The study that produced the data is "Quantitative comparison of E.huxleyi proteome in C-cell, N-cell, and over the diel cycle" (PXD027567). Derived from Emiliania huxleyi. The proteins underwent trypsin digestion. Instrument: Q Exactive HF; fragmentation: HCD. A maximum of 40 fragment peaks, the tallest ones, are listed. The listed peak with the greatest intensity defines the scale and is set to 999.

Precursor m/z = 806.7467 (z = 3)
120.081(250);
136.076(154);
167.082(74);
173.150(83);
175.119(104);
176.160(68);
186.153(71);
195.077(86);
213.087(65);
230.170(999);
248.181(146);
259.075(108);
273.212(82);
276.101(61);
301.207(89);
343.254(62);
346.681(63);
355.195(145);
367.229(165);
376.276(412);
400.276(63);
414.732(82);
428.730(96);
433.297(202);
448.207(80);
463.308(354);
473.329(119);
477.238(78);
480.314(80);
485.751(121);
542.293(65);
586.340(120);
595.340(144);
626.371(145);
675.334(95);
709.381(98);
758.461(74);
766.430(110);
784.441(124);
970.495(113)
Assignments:
m/z 376.276: y(1)
m/z 463.308: y(2)
m/z 626.371: y(3)
m/z 784.441: y(5)
m/z 367.229: b(1)
m/z 480.314: b(2)
m/z 595.340: b(3)
m/z 709.381: b(4)
m/z 355.195: b(4)(2+)
m/z 428.730: b(5)(2+)
m/z 970.495: b(6)
m/z 485.751: b(6)(2+)
m/z 542.293: b(7)(2+)
m/z 766.430: y(5)-H2O
m/z 346.681: b(4)-NH3(2+)
m/z 477.238: b(6)-NH3(2+)
m/z 276.101: int(M(+15.99)Q)
m/z 120.081: imm. F
m/z 136.076: imm. Y
m/z 230.170: cleaved tag
ID: (+229.16)-HLDNFNLEM(+15.99)QFGTYSK(+229.16), very strong
Chemical formula: C103[13C]8H166N24[15N]2O32S; Monoisotopic mass: 2417.2091 Da; Precursor error: +3.8 ppm; Observed mass: 2417.218 Da